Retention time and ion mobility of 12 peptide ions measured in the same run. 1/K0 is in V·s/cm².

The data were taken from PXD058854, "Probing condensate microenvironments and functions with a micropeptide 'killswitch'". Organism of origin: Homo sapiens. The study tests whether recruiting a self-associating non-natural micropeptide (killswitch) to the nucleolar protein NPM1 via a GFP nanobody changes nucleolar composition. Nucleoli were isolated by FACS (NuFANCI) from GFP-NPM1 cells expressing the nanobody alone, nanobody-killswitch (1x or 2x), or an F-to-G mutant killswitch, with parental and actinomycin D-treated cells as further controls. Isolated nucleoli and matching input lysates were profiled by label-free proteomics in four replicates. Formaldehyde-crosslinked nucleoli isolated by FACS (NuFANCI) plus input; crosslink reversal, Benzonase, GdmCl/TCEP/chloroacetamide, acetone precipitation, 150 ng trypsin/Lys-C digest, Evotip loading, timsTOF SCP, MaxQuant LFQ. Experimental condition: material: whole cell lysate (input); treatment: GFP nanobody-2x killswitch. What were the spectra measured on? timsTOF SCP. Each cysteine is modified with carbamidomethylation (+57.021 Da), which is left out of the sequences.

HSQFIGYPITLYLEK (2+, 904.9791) RT 48.5 min; 1/K0 = 1.105
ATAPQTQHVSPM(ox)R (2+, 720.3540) RT 11.7 min; 1/K0 = 0.985
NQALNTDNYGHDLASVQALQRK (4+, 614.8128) RT 31.8 min; 1/K0 = 0.900
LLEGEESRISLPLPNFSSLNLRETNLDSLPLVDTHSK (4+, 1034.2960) RT 58.0 min; 1/K0 = 1.187
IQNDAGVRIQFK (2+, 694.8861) RT 26.9 min; 1/K0 = 0.990
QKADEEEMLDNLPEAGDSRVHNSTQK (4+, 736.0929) RT 27.5 min; 1/K0 = 0.966
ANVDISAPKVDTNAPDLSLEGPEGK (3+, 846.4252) RT 38.6 min; 1/K0 = 0.958
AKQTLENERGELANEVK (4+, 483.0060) RT 19.6 min; 1/K0 = 0.831
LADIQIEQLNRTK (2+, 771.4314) RT 30.6 min; 1/K0 = 1.085
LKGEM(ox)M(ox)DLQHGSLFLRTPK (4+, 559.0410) RT 28.0 min; 1/K0 = 0.838
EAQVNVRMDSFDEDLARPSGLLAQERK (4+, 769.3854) RT 40.1 min; 1/K0 = 1.002
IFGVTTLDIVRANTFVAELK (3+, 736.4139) RT 57.7 min; 1/K0 = 1.004